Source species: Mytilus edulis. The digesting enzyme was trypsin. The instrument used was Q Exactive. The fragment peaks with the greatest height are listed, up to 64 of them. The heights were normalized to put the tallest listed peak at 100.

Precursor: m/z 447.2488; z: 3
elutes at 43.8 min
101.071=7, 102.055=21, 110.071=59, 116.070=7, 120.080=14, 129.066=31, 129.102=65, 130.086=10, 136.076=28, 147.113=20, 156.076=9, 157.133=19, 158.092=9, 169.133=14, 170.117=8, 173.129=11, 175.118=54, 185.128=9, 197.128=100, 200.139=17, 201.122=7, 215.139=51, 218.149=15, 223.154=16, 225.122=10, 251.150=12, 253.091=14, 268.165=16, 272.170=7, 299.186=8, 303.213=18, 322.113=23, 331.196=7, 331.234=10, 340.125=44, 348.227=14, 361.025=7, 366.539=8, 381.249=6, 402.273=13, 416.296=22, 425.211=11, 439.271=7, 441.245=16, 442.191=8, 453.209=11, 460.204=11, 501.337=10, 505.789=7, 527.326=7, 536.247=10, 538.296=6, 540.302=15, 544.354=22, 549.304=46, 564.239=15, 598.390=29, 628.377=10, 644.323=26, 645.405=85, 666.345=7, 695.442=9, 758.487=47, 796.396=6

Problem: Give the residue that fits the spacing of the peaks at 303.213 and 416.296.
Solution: The observed gap, 113.083, agrees with the residue mass of leucine or isoleucine (L/I), 113.084.

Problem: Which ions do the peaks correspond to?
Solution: imm(Q) (101.071), a1 (102.055), imm(H) (110.071), y1-NH3 (158.092), int. IS-CO (173.129), y1 (175.118), y3-NH3^2 (200.139), int. IS (201.122), a2 (215.139), int. HI-CO (223.154), b2-H2O (225.122), int. HI (251.150), int. DH (253.091), y2 (303.213), int. SDH-H2O (322.113), int. SDH (340.125), y9^3 (366.539), y3 (416.296), y7-H2O^2 (439.271), precursor-H2O^3 (441.245), int. ISDH (453.209), y8^2 (505.789), y4-NH3 (527.326), y9-H2O^2 (540.302), y4 (544.354), y9^2 (549.304), b5-H2O (564.239), y5-NH3 (628.377), y5 (645.405), y6 (758.487)

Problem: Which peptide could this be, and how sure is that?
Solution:
  EISDHITQLKR - almost certain, 99%